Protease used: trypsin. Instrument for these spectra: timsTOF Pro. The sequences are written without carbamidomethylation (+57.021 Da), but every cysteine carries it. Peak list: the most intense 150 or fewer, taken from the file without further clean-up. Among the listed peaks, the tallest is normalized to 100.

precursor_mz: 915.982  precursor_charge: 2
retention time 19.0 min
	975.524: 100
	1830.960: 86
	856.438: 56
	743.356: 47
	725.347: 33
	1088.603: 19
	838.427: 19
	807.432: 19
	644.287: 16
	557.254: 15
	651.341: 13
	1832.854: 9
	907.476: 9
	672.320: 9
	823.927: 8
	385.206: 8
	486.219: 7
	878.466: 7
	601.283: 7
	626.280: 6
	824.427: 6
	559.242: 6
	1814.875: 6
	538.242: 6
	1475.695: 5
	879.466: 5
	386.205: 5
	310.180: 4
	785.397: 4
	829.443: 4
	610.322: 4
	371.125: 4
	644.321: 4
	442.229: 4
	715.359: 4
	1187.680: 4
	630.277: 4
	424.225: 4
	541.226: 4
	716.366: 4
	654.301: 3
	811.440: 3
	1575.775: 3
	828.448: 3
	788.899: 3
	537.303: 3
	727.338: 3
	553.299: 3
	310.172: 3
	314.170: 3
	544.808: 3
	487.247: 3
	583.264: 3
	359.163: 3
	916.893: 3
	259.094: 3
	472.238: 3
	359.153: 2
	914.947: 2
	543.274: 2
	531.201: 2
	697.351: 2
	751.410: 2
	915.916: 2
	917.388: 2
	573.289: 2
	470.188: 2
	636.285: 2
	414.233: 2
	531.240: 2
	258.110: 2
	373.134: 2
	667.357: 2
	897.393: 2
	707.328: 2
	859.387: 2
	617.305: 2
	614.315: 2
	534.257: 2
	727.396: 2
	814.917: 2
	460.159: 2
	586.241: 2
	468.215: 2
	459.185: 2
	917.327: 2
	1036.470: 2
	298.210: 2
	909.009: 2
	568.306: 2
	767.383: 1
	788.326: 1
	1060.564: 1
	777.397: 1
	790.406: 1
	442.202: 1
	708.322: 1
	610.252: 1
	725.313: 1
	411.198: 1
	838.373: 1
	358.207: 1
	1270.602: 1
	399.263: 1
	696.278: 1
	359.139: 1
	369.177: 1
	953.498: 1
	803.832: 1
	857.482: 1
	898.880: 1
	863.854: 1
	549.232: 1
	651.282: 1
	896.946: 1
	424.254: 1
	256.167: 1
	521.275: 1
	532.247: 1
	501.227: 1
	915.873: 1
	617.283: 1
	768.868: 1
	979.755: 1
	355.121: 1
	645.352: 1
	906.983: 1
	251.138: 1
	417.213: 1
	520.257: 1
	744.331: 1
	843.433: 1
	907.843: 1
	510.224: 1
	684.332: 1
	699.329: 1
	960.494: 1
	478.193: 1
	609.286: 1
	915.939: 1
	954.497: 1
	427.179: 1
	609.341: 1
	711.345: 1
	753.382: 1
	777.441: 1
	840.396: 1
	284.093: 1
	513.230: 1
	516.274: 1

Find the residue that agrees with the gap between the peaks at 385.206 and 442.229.
Taking the difference yields 57.023, in agreement with glycine (G), residue mass 57.021.

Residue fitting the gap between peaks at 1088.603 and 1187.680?
Peak-to-peak difference 99.077; matches valine (V), residue mass 99.068.

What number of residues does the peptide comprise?
It contains 18 residues.

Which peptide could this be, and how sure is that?
ALAEGDSVIPAGVNLNYK, 0.99

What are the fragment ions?
y9 = 975.524, parent = 1830.960, b9 = 856.438, b8 = 743.356, b8-H2O = 725.347, y10 = 1088.603, b9-H2O = 838.427, y7 = 807.432, b7 = 644.287, b6 = 557.254, y5 = 651.341, parent-NH3(2+) = 907.476, y16(2+) = 823.927, b4 = 385.206, y8 = 878.466, b7-H2O = 626.280, y16(2+) M+1 = 824.427, y8 M+1 = 879.466, b5 = 442.229, y14-NH3(2+) = 715.359, y11 = 1187.680, y3 = 424.225, y15 = 1575.775, a9 = 828.448, y4 = 537.303, y2 = 310.172, int. LAE = 314.170, y10(2+) = 544.808, int. GDSV = 359.153, a5 = 414.233, int. AEG = 258.110, int. AEGD = 373.134, y16-H2O(2+) = 814.917, y7-NH3 = 790.406, b10 = 953.498, b3 = 256.167, parent-H2O(2+) = 906.983, b10 M+1 = 954.497